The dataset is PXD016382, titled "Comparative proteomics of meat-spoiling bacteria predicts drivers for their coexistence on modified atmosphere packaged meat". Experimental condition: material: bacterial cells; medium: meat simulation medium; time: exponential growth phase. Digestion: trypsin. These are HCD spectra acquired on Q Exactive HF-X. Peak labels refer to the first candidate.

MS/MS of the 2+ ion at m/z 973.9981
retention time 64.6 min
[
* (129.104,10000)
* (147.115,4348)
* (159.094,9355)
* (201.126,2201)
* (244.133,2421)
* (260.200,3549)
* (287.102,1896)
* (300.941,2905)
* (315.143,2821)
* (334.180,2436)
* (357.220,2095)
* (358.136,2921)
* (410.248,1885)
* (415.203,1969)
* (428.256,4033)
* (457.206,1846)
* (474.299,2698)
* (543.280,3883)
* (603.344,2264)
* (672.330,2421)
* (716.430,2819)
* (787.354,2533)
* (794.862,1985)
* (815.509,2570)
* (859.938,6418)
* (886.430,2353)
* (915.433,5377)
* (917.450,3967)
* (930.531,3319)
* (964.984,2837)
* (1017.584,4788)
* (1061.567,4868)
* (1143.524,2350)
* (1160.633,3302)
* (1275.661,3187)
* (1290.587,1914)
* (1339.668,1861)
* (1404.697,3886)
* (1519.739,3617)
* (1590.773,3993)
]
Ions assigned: 147.115 = y1, 260.200 = y2, 474.299 = y4, 603.344 = y5, 716.430 = y6, 815.509 = y7, 930.531 = y8, 1061.567 = y9, 1160.633 = y10, 1275.661 = y11, 1404.697 = y12, 1519.739 = y13, 1590.773 = y14, 859.938 = y15++, 917.450 = y16++, 357.220 = b3, 428.256 = b4, 543.280 = b5, 672.330 = b6, 787.354 = b7, 886.430 = b8, 794.862 = b14++, 129.104 = y1-H2O, 410.248 = b4-H2O, 201.126 = a2, 964.984 = precursor-H2O++, 244.133 = internal-DK
Peptide call: IDKADEDVMDVLEDVIK
Reliability: 0.99
Alternatives: none close
Modifications: none; Chemical formula: C83H139N19O32S; Theoretical neutral mass: 1945.9554 Da; Share of listed intensity explained: 69%; Cleavages seen: 16 of 16; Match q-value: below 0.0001